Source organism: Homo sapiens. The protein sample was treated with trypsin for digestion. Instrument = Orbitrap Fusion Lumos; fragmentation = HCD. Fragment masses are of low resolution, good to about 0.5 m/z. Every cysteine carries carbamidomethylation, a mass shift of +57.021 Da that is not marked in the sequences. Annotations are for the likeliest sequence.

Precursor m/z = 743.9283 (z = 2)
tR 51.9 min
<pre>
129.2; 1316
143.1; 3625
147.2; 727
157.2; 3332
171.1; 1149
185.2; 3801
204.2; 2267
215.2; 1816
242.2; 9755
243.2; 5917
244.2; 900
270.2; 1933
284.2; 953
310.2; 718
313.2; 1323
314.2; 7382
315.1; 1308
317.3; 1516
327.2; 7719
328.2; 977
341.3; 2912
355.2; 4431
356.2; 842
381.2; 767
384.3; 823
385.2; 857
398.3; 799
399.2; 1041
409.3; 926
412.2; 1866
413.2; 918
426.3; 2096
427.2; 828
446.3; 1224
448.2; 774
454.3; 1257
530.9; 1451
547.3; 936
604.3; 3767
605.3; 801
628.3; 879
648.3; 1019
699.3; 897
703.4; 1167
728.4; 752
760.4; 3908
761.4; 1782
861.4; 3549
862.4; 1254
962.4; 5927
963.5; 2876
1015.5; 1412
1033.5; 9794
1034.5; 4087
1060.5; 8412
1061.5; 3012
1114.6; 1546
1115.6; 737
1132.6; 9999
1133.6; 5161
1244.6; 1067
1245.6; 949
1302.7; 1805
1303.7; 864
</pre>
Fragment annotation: 1132.6 is y12, 1033.5 is y11, 242.2 is b3, 327.2 is a4, 962.4 is y10, 1133.6 is y12 iso1, 355.2 is b4, 1034.5 is y11 iso1, 760.4 is y8, 185.2 is b2, 604.3 is y6, 861.4 is y9, 157.2 is a2, 963.5 is y10 iso1, 204.2 is y2, 426.3 is a5, 1302.7 is y14, 761.4 is y8 iso1, 1114.6 is y12-H2O, 317.3 is y3, 1015.5 is y11-H2O, 454.3 is b5, 862.4 is y9 iso1, 446.3 is y4, 703.4 is y7, 547.3 is y5, 699.3 is y15-H2O^2+ or a8, 1303.7 is y14 iso1, 356.2 is b4 iso1, 605.3 is y6 iso1, 147.2 is y1
Best match: ALGIVATTGVGTEIGK
Confidence in the match: 99%
Formula: C65H115N17O22; Calculated mass: 1485.8403 Da; Precursor error: +1.2 ppm; Share of listed intensity explained: 63%; Protein's organism: Homo sapiens; Neutral mass: 1485.842 Da; Order not fixed by the main ion series: A1-L2